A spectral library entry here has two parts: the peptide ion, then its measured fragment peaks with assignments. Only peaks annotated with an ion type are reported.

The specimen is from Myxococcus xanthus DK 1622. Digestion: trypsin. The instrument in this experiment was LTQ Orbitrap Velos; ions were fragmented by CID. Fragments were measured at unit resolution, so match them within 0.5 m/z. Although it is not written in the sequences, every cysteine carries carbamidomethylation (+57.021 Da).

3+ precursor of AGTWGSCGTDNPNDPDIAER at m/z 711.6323
350.7 (0.130) <y6++>
375.1 (0.101) <y3>
513.8 (0.426) <y9++>
542.2 (0.076) <b6-H2O>
602.9 (0.428) <b12++>
659.9 (0.060) <b13++>
700.3 (1.000) <y6>
815.3 (0.207) <y7>
859.5 (0.064) <y16++>
993.5 (0.117) <b10>
994.5 (0.072) <b10 M+1>
1107.5 (0.283) <b11>
1108.6 (0.099) <b11 M+1>
ID confidence: secure, 99%